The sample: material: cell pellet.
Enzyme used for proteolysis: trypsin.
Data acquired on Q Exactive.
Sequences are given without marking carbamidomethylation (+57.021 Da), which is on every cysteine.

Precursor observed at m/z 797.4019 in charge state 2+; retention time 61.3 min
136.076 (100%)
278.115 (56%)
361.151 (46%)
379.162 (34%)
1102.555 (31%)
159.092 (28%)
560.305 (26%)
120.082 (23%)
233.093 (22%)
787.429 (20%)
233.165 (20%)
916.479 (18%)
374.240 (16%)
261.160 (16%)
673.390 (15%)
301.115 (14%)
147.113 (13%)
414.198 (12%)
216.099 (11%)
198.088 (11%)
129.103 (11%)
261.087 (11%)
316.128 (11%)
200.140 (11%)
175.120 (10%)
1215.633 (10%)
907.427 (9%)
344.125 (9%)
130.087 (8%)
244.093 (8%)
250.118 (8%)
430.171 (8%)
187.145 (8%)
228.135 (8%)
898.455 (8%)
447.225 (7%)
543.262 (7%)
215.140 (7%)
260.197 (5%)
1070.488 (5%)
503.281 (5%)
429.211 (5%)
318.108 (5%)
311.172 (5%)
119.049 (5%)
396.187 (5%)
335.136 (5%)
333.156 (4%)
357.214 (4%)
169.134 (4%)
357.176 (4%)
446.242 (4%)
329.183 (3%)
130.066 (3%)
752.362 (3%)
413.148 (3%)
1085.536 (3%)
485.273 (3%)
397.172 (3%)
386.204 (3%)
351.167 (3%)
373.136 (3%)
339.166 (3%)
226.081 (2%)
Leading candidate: YNTLWENLGENIK (confidence 0.99)
Modifications: none
Calculated monoisotopic mass: 1592.7835 Da
Error: +3.6 ppm
Share of listed intensity explained: 77%
Protein match: Urocanate reductase (FUT82_04145, A0A0B7GRK1)
Precursor neutral mass: 1592.789 Da
Order not shown by the fragments: Y1-N2
Peak identities:
m/z 129.10: y1-H2O
m/z 130.09: y1-NH3
m/z 136.08: immonium Y
m/z 147.11: y1
m/z 159.09: immonium W
m/z 187.15: internal-TL-CO
m/z 198.09: internal-NT-H2O
m/z 200.14: internal-NL-CO
m/z 215.14: internal-TL
m/z 216.10: internal-NT
m/z 226.08: internal-EN-H2O
m/z 228.14: internal-NL
m/z 244.09: internal-EN
m/z 250.12: a2
m/z 260.20: y2
m/z 261.09: b2-NH3
m/z 278.12: b2
m/z 301.12: internal-GEN
m/z 311.17: internal-NTL-H2O
m/z 316.13: internal-WE
m/z 329.18: internal-NTL
m/z 339.17: internal-ENL-H2O
m/z 351.17: a3
m/z 357.18: internal-ENL
m/z 357.21: y3-NH3
m/z 361.15: b3-H2O
m/z 374.24: y3
m/z 379.16: b3
m/z 414.20: internal-ENLG
m/z 429.21: internal-LWE
m/z 430.17: internal-WEN
m/z 485.27: y4-H2O
m/z 503.28: y4
m/z 543.26: y9-NH3^2
m/z 560.31: y5
m/z 673.39: y6
m/z 787.43: y7
m/z 916.48: y8
m/z 1085.54: y9-NH3
m/z 1102.56: y9
m/z 1215.63: y10